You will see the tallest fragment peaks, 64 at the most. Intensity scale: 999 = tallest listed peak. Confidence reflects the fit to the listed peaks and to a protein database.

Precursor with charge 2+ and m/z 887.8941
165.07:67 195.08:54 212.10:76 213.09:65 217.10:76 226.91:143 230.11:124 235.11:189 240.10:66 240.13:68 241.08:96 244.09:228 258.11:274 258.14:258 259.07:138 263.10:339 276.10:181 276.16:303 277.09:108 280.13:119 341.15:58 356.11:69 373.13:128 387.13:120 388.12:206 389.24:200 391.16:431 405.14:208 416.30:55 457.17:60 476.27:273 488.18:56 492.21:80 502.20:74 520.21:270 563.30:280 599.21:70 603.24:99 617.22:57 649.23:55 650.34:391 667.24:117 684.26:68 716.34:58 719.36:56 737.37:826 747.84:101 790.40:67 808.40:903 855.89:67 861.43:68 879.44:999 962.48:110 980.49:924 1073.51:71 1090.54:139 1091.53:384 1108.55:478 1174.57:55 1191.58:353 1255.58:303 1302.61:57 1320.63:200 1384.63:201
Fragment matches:
276.16: y2
389.24: y3
476.27: y4
563.30: y5
650.34: y6
737.37: y7
808.40: y8
879.44: y9
980.49: y10
1108.55: y11
1255.58: y12
1384.63: y13
263.10: b2
391.16: b3
520.21: b4
667.24: b5
258.14: y2-H2O
719.36: y7-H2O
790.40: y8-H2O
861.43: y9-H2O
962.48: y10-H2O
1090.54: y11-H2O
1091.53: y11-NH3
1191.58: y12-CH4SO
1320.63: y13-CH4SO
747.84: y14-H2O++
502.20: b4-H2O
603.24: b5-CH4SO
649.23: b5-H2O
235.11: a2
492.21: a4
855.89: parent-CH4SO++
212.10: int QT-H2O
230.11: int QT
240.10: int QE-H2O
244.09: int DQ
258.11: int QE
259.07: int EM[Oxidation]-H2O
276.10: int M[Oxidation]Q
277.09: int EM[Oxidation]
387.13: int QEM[Oxidation]-H2O
405.14: int QEM[Oxidation]
Proposed sequence: FDQEM[Oxidation]QTAASSSSLEK
Confidence in the match: 99%
PTMs: oxidation on M5; Chemical formula: C72H115N19O31S; Calculated monoisotopic mass: 1773.7727 Da; Bond coverage: 13 of 15; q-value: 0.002; Neutral mass: 1773.774 Da

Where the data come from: The sample analysed here came from Doryteuthis pealeii. Cleaved with trypsin. Note that the data were acquired on Orbitrap Exploris 480 with HCD fragmentation.